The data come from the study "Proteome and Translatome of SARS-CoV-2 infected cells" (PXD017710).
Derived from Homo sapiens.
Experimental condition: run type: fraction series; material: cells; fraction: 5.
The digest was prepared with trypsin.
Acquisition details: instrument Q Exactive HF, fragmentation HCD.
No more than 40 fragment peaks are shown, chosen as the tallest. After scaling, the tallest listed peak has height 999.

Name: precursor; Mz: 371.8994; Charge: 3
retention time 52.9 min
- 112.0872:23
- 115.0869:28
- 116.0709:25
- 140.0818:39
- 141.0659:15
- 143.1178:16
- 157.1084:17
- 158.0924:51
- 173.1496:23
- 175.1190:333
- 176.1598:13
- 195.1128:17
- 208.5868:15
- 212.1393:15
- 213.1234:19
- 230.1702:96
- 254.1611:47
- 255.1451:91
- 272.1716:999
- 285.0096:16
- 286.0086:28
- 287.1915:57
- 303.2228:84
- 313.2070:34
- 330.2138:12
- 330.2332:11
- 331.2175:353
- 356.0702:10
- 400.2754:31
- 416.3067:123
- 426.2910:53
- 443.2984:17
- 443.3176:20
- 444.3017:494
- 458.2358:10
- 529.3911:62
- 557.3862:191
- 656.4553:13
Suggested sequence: [+229.1629]-TLLVADPR (0.99)
Mods: a TMT 6/10/11-plex tag on the N-terminus | Calculated monoisotopic mass: 1112.6756 Da | Precursor error: +0.6 ppm | Matched intensity: 87% | Bond coverage: 6 of 7 | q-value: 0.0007 | Protein: Small ribosomal subunit protein uS9 (RPS16, P62249) | Protein positions: 118-125 | Taxon: Homo sapiens | Neutral mass: 1112.676 Da
Interpreted peaks:
m/z 112.09: imm. R-NH3
m/z 157.11: y1-H2O
m/z 158.09: y1-NH3
m/z 175.12: y1
m/z 230.17: tag ion
m/z 254.16: y2-H2O
m/z 255.15: y2-NH3
m/z 272.17: y2
m/z 303.22: a1
m/z 331.22: b1
m/z 416.31: a2
m/z 426.29: b2-H2O
m/z 444.30: b2
m/z 458.24: y4
m/z 529.39: a3
m/z 557.39: b3
m/z 656.46: b4